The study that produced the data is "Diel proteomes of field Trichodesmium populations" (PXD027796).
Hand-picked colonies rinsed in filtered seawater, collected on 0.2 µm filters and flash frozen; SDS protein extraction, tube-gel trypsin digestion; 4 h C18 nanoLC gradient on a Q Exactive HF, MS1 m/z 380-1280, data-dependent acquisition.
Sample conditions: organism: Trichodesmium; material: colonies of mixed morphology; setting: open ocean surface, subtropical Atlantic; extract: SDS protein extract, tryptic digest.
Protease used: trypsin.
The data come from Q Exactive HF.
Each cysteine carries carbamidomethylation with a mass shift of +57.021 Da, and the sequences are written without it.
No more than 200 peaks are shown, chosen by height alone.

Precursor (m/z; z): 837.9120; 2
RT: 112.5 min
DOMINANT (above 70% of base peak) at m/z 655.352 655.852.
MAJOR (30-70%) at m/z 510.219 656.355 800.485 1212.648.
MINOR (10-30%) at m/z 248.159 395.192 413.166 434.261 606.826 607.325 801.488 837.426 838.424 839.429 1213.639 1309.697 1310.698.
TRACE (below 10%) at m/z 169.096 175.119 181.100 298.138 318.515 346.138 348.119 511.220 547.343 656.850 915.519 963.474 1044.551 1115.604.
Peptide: DSYPPAEDPGVLSVTK (confidence 0.99)
PTMs: none | Calculated monoisotopic mass: 1673.8148 Da | Mass error: -3.2 ppm | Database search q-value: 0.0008 | Precursor neutral mass: 1673.809 Da
Fragment assignments: 655.352 -> y13++ | 655.852 -> y13++ isotope | 800.485 -> y8 | 656.355 -> y13++ 2nd isotope | 510.219 -> int PPAED | 1212.648 -> y12 | 801.488 -> y8 isotope | 248.159 -> y2 | 1310.698 -> y13 isotope | 1309.697 -> y13 | 434.261 -> y4 | 607.325 -> y12++ isotope | 395.192 -> int PPAE | 413.166 -> int PAED | 606.826 -> y12++ | 348.119 -> b3-H2O | 511.220 -> int PPAED isotope | 547.343 -> y5 | 915.519 -> y9 | 1044.551 -> y10 | 1115.604 -> y11 | 298.138 -> int PAE | 169.096 -> int PA